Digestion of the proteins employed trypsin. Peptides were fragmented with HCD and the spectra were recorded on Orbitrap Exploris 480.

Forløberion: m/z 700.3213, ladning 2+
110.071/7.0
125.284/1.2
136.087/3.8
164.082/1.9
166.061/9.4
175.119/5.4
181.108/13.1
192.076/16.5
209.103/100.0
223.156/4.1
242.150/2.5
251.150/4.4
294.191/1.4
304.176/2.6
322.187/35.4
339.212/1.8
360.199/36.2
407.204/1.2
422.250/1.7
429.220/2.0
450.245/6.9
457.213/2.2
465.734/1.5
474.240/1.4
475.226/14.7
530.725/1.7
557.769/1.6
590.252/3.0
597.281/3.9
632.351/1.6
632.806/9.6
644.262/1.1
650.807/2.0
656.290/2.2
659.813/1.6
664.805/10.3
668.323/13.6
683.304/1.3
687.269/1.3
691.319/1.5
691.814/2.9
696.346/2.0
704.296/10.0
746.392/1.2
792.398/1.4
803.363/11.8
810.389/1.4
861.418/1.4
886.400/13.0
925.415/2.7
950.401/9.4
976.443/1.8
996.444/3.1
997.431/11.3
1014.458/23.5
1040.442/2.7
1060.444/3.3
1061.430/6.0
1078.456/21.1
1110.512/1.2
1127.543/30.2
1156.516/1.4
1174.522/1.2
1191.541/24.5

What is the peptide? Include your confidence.
AHIQM[Oxidation]VNDN[Deamidated]GQR
Reliability: 0.99

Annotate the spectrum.
* 110.071 = immonium H
* 175.119 = y1
* 181.108 = a2
* 209.103 = b2
* 223.156 = int HI-CO
* 242.150 = int IQ
* 251.150 = int HI
* 294.191 = a3
* 304.176 = b3-H2O
* 322.187 = b3
* 360.199 = y3
* 422.250 = a4
* 450.245 = b4
* 457.213 = y4-H2O
* 475.226 = y4
* 530.725 = y9-H2O^2+
* 590.252 = y5
* 597.281 = b5
* 632.351 = b6-CH4SO
* 632.806 = y11-CH4SO^2+
* 656.290 = y11-NH3^2+
* 664.805 = y11^2+
* 668.323 = p-CH4SO^2+
* 687.269 = y6-NH3
* 691.319 = p-H2O^2+
* 691.814 = p-NH3^2+
* 696.346 = b6
* 704.296 = y6
* 746.392 = b7-CH4SO
* 803.363 = y7
* 810.389 = b7
* 861.418 = b8-CH4SO
* 886.400 = y8-CH4SO
* 925.415 = b8
* 950.401 = y8
* 976.443 = b9-CH4SO
* 1014.458 = y9-CH4SO
* 1040.442 = b9
* 1060.444 = y9-H2O
* 1061.430 = y9-NH3
* 1078.456 = y9
* 1127.543 = y10-CH4SO
* 1174.522 = y10-NH3
* 1191.541 = y10

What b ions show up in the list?
b2, b3, b4, b5, b6, b7, b8 and b9.

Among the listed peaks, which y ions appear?
y1, y3, y4, y5, y6, y7, y8, y9, y10 and y11.